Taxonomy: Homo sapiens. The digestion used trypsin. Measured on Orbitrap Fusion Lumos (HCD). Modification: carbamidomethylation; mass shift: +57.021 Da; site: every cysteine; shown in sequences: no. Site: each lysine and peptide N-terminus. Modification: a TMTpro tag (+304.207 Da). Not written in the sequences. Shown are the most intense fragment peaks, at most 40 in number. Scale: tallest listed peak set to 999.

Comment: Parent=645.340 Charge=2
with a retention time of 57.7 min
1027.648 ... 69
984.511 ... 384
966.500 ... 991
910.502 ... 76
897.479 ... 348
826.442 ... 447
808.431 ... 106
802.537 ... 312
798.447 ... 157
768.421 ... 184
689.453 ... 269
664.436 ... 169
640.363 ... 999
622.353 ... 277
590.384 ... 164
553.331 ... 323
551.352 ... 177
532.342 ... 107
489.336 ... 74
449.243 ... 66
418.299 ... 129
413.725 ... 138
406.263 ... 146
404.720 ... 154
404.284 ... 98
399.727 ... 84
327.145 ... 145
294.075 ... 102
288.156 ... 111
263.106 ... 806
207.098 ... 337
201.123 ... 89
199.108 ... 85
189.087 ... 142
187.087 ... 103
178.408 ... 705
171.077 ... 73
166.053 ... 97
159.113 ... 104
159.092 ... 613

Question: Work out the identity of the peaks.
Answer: W immonium (159.092); y2-H2O (189.087); internal VT (201.123); y2 (207.098); y3-H2O (288.156); b1 (406.263); b2 (553.331); b3-H2O (622.353); b3 (640.363); a4 (798.447); b4-H2O (808.431); b4 (826.442); b5 (897.479); b6-H2O (966.500); b6 (984.511)

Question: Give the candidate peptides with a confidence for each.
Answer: TFSWASVTS
Chance of being right: 0.99